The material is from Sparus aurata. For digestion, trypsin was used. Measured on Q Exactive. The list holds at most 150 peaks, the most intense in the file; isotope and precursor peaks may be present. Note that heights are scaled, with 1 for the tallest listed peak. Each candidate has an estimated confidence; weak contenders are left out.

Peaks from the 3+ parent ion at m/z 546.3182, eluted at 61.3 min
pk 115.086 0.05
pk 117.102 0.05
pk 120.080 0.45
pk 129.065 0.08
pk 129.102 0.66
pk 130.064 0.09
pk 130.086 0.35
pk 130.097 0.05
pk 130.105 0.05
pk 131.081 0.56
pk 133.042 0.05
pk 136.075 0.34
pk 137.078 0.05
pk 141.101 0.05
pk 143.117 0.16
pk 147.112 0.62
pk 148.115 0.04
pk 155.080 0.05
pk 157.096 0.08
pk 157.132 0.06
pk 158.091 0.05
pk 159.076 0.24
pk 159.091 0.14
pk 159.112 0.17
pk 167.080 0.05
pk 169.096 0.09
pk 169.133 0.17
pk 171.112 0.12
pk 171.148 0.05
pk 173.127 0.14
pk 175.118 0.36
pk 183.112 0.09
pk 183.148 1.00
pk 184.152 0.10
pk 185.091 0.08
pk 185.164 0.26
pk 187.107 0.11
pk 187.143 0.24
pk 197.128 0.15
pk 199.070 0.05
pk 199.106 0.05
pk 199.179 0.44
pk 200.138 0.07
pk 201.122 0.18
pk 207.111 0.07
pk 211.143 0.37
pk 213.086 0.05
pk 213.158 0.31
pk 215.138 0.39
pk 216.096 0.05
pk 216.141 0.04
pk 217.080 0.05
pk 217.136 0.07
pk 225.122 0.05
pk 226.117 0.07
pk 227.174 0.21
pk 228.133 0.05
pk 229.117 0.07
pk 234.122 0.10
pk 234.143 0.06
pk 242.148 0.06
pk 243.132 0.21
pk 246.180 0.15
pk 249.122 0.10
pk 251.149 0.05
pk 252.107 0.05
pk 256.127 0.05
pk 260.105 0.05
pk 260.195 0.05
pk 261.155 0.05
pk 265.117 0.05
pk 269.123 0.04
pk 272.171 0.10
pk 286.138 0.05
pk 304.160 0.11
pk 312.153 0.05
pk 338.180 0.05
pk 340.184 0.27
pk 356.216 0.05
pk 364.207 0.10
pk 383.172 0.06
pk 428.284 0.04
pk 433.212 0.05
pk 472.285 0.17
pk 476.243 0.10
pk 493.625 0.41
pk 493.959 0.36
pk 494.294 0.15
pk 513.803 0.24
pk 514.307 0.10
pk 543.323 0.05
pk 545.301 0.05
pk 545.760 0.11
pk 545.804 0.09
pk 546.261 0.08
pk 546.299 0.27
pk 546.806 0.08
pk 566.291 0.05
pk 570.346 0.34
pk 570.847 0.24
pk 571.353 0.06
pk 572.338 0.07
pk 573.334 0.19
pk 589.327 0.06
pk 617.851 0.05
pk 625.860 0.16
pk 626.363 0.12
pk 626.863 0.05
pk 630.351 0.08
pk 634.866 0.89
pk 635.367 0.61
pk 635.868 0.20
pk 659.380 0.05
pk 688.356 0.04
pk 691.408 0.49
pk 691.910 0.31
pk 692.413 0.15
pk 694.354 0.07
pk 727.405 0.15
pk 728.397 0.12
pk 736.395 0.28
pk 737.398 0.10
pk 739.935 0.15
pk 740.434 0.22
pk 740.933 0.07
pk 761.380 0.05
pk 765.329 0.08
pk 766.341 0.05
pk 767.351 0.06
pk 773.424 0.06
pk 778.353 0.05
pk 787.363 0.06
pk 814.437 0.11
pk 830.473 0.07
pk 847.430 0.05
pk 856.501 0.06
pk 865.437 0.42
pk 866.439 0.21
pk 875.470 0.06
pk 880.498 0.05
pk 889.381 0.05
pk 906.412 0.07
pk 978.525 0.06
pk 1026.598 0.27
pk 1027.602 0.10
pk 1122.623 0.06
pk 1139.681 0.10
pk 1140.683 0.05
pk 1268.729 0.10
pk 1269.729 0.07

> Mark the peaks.
147.112: y1 +K, 246.180: y2 +V, 572.338: y5 +PTQ, 856.501: y7 +QR, 1026.598: y9 +GL, 513.803: y9++, 1139.681: y10 +I, 570.346: y10++, 1268.729: y11 +E, 634.866: y11++, 691.408: y12++ +I, 739.935: y13++ +P, 493.625: y13+++, 159.076: b2 +SA, 256.127: b3 +P, 129.102: y1-H2O, 130.086: y1-NH3, 625.860: y11-H2O++, 131.081: a2, 228.133: a3, 340.184: internal-PIE, 356.216: internal-IEI, 148.115: y1 iso1, 493.959: y13+++ iso1, 494.294: y13+++ iso2, 514.307: y9++ iso1, 570.847: y10++ iso1, 571.353: y10++ iso2, 626.363: y11-H2O++ iso1, 626.863: y11-H2O++ iso2, 635.367: y11++ iso1, 635.868: y11++ iso2, 691.910: y12++ iso1, 692.413: y12++ iso2, 740.434: y13++ iso1, 740.933: y13++ iso2, 1027.602: y9 iso1, 1140.683: y10 iso1, 1269.729: y11 iso1

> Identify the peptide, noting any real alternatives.
* SAPIEIGLQRPTQVK 0.99